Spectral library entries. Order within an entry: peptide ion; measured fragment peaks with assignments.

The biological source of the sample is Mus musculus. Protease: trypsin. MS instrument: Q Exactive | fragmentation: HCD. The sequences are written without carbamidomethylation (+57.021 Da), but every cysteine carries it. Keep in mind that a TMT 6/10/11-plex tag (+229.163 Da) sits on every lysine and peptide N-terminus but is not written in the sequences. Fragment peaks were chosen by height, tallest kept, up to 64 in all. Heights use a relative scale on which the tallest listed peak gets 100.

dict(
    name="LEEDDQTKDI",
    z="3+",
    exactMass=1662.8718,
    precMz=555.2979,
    peaks=[(230.170,100,"whole tag"),(458.280,92),(345.196,74),(511.343,49),(273.212,34),(309.144,28),(248.180,24),(247.196,24),(472.296,21,"b2"),(110.071,20),(343.254,20,"b1"),(716.365,19,"b4"),(430.285,18),(167.154,16),(173.149,16),(831.391,14,"b5"),(136.075,14),(414.291,13),(412.275,13),(442.285,13),(175.119,13),(343.181,13),(376.275,12),(601.338,12,"b3"),(120.081,12),(604.386,11,"y3"),(176.159,11),(440.270,11),(101.071,10,"imm. Q"),(175.156,10),(102.055,9,"imm. E"),(315.259,8,"a1"),(705.433,8,"y4"),(473.292,7),(247.129,7,"y2"),(201.123,7),(265.154,6),(344.213,6,"y4-H2O++"),(141.102,6),(574.340,5),(387.166,5),(188.159,5),(396.280,5),(331.217,5),(685.370,5),(753.954,5),(753.452,5),(116.071,4),(493.332,4),(280.165,4),(186.153,4),(132.102,4,"y1"),(169.097,4),(313.243,4),(441.302,4),(573.346,4,"a3"),(166.086,4),(231.061,3),(185.128,3),(848.418,3),(698.354,3,"b4-H2O"),(444.261,3),(259.107,3),(133.061,3)]
)
Probability: 99%

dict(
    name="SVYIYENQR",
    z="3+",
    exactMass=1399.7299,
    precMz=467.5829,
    peaks=[(136.076,100,"imm. Y"),(382.200,69),(230.170,53,"whole tag"),(110.071,44),(416.270,37,"b2"),(579.333,37,"b3"),(248.180,35),(175.119,26,"y1"),(376.275,23),(120.081,21),(709.324,20,"y5"),(324.686,18),(230.113,17),(546.263,16,"y4"),(346.207,14),(317.202,14,"b1"),(417.220,14,"y3"),(388.275,12,"a2"),(763.392,12),(551.338,11,"a3"),(104.053,9),(102.055,8,"imm. E"),(692.416,8,"b4"),(605.359,8),(112.087,8,"imm. R-NH3"),(448.242,7),(182.081,7),(158.092,6,"y1-NH3"),(119.049,6),(165.054,6),(459.312,6),(577.367,6),(1030.775,5),(453.254,5),(746.364,4),(115.087,4),(459.544,4),(116.071,4),(1031.545,4),(834.428,4),(505.318,4),(337.554,4),(286.150,4,"y2-NH3"),(124.087,4),(631.339,4),(336.650,4),(579.283,4),(101.071,4,"imm. Q"),(400.193,4,"y3-NH3"),(666.313,4),(133.060,4),(188.159,4),(213.086,4),(147.044,3),(661.524,3),(173.149,3),(535.306,3),(458.108,3),(336.796,3),(661.117,3),(265.117,3),(561.355,3),(203.639,3),(1034.041,3)]
)
Probability: 99%

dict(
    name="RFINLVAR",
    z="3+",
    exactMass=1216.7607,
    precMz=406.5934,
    peaks=[(175.119,100,"y1"),(230.170,94,"whole tag"),(248.180,78),(423.281,70),(110.071,68),(120.081,61,"imm. F"),(516.312,60,"b2-NH3"),(246.156,55,"y2"),(380.736,53,"b4++"),(345.224,51,"y3"),(193.639,46,"b1++"),(437.278,43,"b5++"),(573.308,43),(369.244,42),(572.351,39,"y5"),(158.092,34,"y1-NH3"),(223.652,32),(458.308,31,"y4"),(333.193,30),(376.275,28),(229.129,26,"y2-NH3"),(301.205,23),(488.318,22),(743.438,22,"b4-NH3"),(629.396,21,"b3-NH3"),(116.071,21),(555.325,21,"y5-NH3"),(343.254,20),(112.087,20,"imm. R-NH3"),(486.813,19,"b6++"),(253.176,18),(115.087,18),(366.739,16),(760.465,15,"b4"),(458.279,15),(530.820,14),(583.320,14),(832.502,14,"y7"),(429.266,13),(685.435,13,"y6"),(344.250,12),(309.717,12),(114.066,12),(528.333,12),(402.218,12),(228.134,11,"int(IN)"),(515.303,11),(280.194,11),(315.259,10),(845.554,10,"a5"),(415.274,10),(643.397,10),(233.164,9),(560.338,9),(416.233,9),(873.551,9,"b5"),(200.139,9,"int(IN-CO)"),(173.149,9),(472.816,9),(172.628,8),(345.197,8),(285.675,8),(790.460,8),(185.165,8)]
)
Probability: 99%

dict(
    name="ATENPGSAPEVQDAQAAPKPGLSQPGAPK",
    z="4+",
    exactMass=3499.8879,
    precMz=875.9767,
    peaks=[(473.328,100,"y2"),(698.439,85,"y5"),(957.482,83,"b8"),(645.340,73,"b4"),(647.324,73),(818.002,71,"y12++"),(230.170,53,"whole tag"),(227.102,52,"int(PE)"),(886.445,39,"b7"),(386.259,32),(1180.688,32,"y10"),(455.317,28,"y2-H2O"),(853.520,25,"y13++"),(291.223,24),(326.170,24,"int(PEV)"),(569.255,22,"int(PEVQD)"),(939.472,22,"b8-H2O"),(531.297,22,"b3"),(889.039,19,"y14++"),(273.212,18,"a1"),(155.081,17,"int(PG)"),(1183.579,16,"b10"),(868.435,16,"b7-H2O"),(858.357,15),(454.229,15,"int(PEVQ)"),(937.566,15),(349.723,15,"y5++"),(248.180,15),(929.489,15,"a8"),(601.385,14,"y4"),(226.118,14,"int(QP)"),(434.721,13),(376.275,13,"y1"),(799.412,13,"b6"),(224.103,12),(526.354,12,"y3-H2O"),(371.189,12),(199.108,12,"int(PE-CO)"),(200.103,12,"int(AQ)"),(1282.645,11,"b11"),(101.071,11,"imm. Q"),(470.240,11),(138.055,10),(110.071,10),(315.130,9,"int(QDA)"),(858.449,9,"a7"),(597.391,9,"int(AAPK)"),(426.208,8),(244.093,8,"int(EN)"),(544.365,8,"y3"),(301.207,8,"b1"),(640.293,7,"int(PEVQDA)"),(1162.678,7,"y10-H2O"),(400.210,7),(913.531,7,"y7"),(298.175,7),(953.068,6,"y15++"),(176.159,6),(237.167,6,"y2++"),(809.477,6,"y6-NH3"),(343.161,6,"int(VQD)"),(271.140,6,"int(AQA)"),(988.587,6,"y16++"),(817.502,6)]
)
Probability: 99%

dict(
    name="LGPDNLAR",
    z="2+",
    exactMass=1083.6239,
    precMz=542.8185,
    peaks=[(248.180,100),(230.170,73,"whole tag"),(110.071,57),(175.119,57,"y1"),(482.255,32),(726.397,26,"b5"),(473.282,26,"y4"),(345.197,25),(612.354,25,"b4"),(927.501,19),(120.081,19),(158.092,18,"y1-NH3"),(376.275,14),(327.692,13),(343.254,13,"b1"),(742.384,12,"y7"),(926.504,12),(136.075,12),(227.634,11),(112.087,11,"imm. R-NH3"),(454.261,10),(358.228,10),(315.259,10,"a1"),(457.298,10),(400.275,8,"b2"),(209.139,8),(930.508,8),(176.159,8),(478.803,8),(188.159,8),(273.212,8),(116.071,7),(811.487,7,"a6"),(407.204,7),(133.043,7),(253.093,7),(581.323,7),(115.087,7),(307.645,6),(594.352,6),(550.338,6),(839.482,6,"b6"),(213.087,5),(909.477,5),(1045.510,5),(522.230,5),(101.071,5),(534.370,5),(241.631,5),(929.514,5),(389.226,5),(477.799,5),(246.165,4),(855.467,4),(798.339,4),(229.129,4,"y2-NH3"),(237.134,4),(654.376,4),(173.149,4),(659.721,4),(525.360,4),(102.055,4),(156.122,4),(1033.760,4)]
)
Probability: 99%